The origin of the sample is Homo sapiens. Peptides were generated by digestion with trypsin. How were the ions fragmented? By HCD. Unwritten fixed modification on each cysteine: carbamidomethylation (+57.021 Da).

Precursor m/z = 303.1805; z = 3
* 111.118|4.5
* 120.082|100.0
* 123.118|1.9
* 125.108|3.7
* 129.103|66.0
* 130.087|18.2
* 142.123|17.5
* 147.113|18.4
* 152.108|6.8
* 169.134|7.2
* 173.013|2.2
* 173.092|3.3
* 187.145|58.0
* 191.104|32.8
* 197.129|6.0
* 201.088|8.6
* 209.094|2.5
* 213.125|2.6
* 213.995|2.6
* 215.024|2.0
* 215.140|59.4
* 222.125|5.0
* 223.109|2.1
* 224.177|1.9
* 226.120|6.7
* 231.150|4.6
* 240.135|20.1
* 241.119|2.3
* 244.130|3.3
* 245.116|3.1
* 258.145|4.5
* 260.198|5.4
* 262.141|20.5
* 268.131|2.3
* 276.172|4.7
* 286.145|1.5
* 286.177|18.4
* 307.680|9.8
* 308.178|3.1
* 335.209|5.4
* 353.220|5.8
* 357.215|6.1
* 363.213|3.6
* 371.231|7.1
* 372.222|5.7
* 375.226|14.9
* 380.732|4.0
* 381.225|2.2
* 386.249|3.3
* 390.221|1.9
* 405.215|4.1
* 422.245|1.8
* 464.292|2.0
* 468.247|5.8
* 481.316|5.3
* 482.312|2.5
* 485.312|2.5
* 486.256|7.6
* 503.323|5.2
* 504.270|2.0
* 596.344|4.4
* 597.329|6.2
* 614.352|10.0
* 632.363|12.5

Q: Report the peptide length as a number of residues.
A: Length: 7 residues.

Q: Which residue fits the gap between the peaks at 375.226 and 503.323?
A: The residue mass of lysine (K) is 128.095, which matches the gap of 128.097.

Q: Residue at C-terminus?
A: K = lysine.

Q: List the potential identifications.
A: FKEKLDK (almost certain)

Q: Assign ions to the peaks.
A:
120.082	imm. F
129.103	y1-H2O+
130.087	y1-NH3+
147.113	y1+
244.130	y2-H2O+
245.116	y2-NH3+
262.141	y2+
276.172	b2+
307.680	y5-H2O++
353.220	EKL-H2O internal
357.215	y3-H2O+
371.231	EKL internal
372.222	y6-NH3++
375.226	y3+
380.732	y6++
405.215	b3+
485.312	y4-H2O+
486.256	EKLD internal
503.323	y4+
614.352	y5-H2O+
632.363	y5+

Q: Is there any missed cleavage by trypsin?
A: 2 skipped, after K2 and K4.